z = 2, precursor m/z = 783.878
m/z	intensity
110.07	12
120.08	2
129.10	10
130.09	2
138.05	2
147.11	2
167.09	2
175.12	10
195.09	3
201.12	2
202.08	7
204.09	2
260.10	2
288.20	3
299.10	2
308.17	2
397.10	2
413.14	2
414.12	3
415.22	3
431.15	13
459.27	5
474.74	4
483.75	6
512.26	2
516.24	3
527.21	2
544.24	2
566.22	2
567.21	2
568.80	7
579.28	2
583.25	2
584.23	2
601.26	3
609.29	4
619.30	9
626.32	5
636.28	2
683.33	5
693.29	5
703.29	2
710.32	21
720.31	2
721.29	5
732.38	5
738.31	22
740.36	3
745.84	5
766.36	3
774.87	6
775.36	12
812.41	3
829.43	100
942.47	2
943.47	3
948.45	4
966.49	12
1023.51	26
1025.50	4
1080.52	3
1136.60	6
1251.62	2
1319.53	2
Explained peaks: 175.12 y1 | 288.20 y2 | 459.27 y4 | 619.30 y5 | 732.38 y6 | 829.43 y7 | 415.22 y7^2+ | 966.49 y8 | 483.75 y8^2+ | 1023.51 y9 | 512.26 y9^2+ | 1136.60 y10 | 568.80 y10^2+ | 1251.62 y11 | 626.32 y11^2+ | 683.33 y12^2+ | 740.36 y13^2+ | 202.08 b2 | 431.15 b4 | 544.24 b5 | 601.26 b6 | 738.31 b7 | 948.45 b9 | 812.41 y7-NH3 | 299.10 b3-NH3 | 413.14 b4-H2O | 414.12 b4-NH3 | 527.21 b5-NH3 | 584.23 b6-NH3 | 720.31 b7-H2O | 721.29 b7-NH3 | 516.24 a5 | 710.32 a7 | 774.87 p-H2O^2+ | 775.36 p-NH3^2+ | 167.09 int. GH-CO | 195.09 int. GH | 308.17 int. LGH | 110.07 imm. H
Plausible peptides:
1) SNNDLGHPLC(+57.02)GNLR (prob. 99%)
Molecular formula: C63H103N23O22S
Calculated mass: 1565.7369 Da
Cleavages seen: 12 of 13
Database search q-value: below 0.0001
Measured neutral mass: 1565.741 Da

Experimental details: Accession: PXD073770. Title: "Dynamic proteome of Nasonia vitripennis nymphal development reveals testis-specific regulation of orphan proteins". Taxonomy: Nasonia vitripennis. The protease here was trypsin. Instrument: Q Exactive HF.